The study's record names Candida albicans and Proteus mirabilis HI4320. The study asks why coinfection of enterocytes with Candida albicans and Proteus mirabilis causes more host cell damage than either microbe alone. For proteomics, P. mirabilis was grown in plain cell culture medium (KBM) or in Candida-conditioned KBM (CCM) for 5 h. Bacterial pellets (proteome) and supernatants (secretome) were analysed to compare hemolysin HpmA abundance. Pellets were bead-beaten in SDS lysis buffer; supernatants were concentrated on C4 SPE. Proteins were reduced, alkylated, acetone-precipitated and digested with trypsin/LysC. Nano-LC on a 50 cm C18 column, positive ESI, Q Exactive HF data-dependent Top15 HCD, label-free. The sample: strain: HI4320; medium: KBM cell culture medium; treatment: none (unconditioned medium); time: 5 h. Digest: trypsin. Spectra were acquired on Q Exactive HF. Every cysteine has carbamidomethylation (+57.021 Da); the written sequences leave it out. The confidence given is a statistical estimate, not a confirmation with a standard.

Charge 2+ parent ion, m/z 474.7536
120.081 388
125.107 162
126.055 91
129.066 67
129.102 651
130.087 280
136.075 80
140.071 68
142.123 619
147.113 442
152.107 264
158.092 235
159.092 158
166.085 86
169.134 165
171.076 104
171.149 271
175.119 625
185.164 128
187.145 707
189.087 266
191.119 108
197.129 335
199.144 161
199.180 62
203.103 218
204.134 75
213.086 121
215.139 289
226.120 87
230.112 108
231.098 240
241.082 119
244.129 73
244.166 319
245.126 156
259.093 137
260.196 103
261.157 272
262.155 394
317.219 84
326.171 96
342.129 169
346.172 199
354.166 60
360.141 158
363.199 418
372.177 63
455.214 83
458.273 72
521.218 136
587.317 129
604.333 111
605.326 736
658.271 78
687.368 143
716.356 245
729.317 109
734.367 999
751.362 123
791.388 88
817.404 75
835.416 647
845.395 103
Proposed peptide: LTEELTSR (near certain, 99%)
Precursor error: +0.3 ppm | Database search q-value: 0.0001 | From protein: Chromosome partition protein (mukB, B4ET39) | Species: Proteus mirabilis
Interpreted peaks: 734.367 y6, 605.326 y5, 187.145 a2, 835.416 y7, 175.119 y1, 363.199 y3, 197.129 b2-H2O, 215.139 b2, 189.087 int. TS, 716.356 y6-H2O, 231.098 int. TE, 158.092 y1-NH3, 203.103 int. TE-CO, 346.172 y3-NH3, 342.129 int. TEE-H2O, 360.141 int. TEE, 245.126 y2-NH3, 259.093 int. EE, 587.317 y5-H2O, 213.086 int. TE-H2O, 241.082 int. EE-H2O, 171.076 int. TS-H2O, 326.171 b3-H2O, 455.214 b4-H2O, 817.404 y7-H2O, 458.273 y4-H2O, 372.177 int. EEL, 354.166 int. EEL-H2O